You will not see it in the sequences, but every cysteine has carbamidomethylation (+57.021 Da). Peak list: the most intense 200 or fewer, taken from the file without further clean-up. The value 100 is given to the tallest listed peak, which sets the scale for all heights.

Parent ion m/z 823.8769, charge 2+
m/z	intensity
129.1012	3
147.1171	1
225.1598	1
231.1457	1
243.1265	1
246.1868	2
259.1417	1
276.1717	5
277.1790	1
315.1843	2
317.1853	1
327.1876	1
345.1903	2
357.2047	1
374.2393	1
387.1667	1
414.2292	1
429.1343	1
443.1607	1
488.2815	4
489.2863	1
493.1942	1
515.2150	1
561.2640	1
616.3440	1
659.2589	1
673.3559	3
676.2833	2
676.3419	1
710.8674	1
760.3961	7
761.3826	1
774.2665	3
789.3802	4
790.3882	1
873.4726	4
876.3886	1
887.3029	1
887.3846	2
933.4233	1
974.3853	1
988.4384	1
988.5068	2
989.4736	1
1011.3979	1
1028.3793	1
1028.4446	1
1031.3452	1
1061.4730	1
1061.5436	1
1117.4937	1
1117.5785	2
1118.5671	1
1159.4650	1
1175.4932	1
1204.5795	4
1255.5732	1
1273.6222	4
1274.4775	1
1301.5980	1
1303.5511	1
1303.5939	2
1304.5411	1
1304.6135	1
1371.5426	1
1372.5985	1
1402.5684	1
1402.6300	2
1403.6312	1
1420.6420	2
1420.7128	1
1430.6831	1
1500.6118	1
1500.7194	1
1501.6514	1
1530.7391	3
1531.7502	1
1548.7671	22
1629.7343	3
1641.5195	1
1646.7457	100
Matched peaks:
mz,ion
374.2393,y3
488.2815,y4
616.3440,y5
673.3559,y6
760.3961,y7
873.4726,y8
988.5068,y9
1204.5795,y11
276.1717,b2
443.1607,b3
774.2665,b6
974.3853,b8
1159.4650,b10
1500.6118,b13
129.1012,y1-H2O
1273.6222,y12-H3PO4
1420.6420,y13-H3PO4
259.1417,b2-NH3
345.1903,b3-H3PO4
561.2640,b5-H3PO4
676.2833,b6-H3PO4
789.3802,b7-H3PO4
933.4233,b9-H3PO4
1061.4730,b10-H3PO4
1303.5939,b12-H3PO4
1402.6300,b13-H3PO4
1646.7457,prec
489.2863,y4 isotope
790.3882,b7-H3PO4 isotope
1403.6312,b13-H3PO4 isotope
Rank 1: KFS(ph)SEDISGQNQVK
Est. probability: 0.98
Could also be: none in contention
Formula: C66H108N19O28P
Mass error: +2.6 ppm
Explained intensity: 70%
Cleavages seen: 10 of 13
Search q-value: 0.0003

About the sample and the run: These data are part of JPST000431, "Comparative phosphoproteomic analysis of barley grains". Sample details: organism: Hordeum vulgare; material: seed embryo; extract: phosphopeptide enrichment (HAMMOC). Proteins were proteolysed with trypsin. Note that the instrument was TripleTOF 5600.